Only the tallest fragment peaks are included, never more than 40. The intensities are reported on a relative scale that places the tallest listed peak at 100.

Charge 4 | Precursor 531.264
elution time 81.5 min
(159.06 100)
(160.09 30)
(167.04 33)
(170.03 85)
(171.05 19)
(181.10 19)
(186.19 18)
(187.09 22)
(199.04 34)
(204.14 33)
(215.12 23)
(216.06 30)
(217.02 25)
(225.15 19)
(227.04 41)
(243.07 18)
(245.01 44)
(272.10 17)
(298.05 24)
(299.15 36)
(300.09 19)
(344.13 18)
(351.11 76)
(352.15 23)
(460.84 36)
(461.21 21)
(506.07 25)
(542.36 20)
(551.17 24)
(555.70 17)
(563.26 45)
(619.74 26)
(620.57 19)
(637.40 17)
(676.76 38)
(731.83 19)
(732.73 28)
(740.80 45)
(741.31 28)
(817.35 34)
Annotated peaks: {"204.14": "y2 +GK", "351.11": "y3 +F", "506.07": "y8²⁺", "563.26": "y9²⁺ +N", "619.74": "y10²⁺ +L", "740.80": "y12²⁺ +EL", "245.01": "b2 +ED", "344.13": "b3 +V", "187.09": "y2-NH3", "227.04": "b2-H2O", "159.06": "imm W", "352.15": "y3+i"}
Plausible peptides:
1) EDVIWELLNH(cam)AQEHFGK (very low, 30%)
2) EDVIWELLNHAQEH(cam)FGK (very low, 30%)
3) EDVIWELLNHAQE(cam)HFGK (very low, 10%)
Too few site-determining ions to place the modification firmly.

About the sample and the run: Protease for the digest: trypsin. Fragmentation technique: HCD. Fragment masses are of low resolution, good to about 0.5 m/z.